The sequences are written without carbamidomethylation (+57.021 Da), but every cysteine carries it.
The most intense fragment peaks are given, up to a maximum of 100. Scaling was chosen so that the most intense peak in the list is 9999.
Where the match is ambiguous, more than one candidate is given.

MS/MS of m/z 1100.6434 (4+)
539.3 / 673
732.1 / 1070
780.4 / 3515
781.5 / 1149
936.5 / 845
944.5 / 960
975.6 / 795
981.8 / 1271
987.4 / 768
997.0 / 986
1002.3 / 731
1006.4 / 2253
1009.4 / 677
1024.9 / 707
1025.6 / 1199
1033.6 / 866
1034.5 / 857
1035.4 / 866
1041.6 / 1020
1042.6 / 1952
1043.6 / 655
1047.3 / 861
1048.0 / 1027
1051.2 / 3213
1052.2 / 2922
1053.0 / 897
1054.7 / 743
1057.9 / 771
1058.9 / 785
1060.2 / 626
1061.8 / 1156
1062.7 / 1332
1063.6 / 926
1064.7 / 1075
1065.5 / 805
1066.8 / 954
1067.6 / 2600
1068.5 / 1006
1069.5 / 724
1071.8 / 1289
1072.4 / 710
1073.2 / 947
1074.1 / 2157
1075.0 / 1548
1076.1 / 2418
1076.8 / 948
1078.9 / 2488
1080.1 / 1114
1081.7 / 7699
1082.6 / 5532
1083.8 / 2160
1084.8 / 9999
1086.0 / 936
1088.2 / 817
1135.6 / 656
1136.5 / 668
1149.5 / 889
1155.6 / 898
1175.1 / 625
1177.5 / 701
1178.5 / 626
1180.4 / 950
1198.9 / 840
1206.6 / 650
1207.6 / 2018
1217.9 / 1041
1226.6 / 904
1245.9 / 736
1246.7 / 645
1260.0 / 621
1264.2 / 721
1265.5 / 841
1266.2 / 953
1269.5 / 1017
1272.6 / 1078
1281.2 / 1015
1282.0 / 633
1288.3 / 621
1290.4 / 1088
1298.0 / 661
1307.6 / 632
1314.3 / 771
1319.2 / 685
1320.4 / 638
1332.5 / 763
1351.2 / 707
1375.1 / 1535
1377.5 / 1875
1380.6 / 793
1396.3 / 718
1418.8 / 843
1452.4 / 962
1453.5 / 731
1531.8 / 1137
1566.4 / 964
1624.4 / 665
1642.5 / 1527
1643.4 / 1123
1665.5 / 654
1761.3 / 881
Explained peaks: none made
Putative peptide: unknown

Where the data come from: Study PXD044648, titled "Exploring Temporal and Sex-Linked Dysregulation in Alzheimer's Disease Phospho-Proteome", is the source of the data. The origin of the sample is Mus musculus. Conditions of this sample: material: hippocampus; time: 9 months of age; extract: TiO2-enriched phosphopeptides. Protein digestion was performed with trypsin. Spectra from LTQ Orbitrap Elite, fragmentation method CID. Fragment m/z values are accurate only to about 0.5.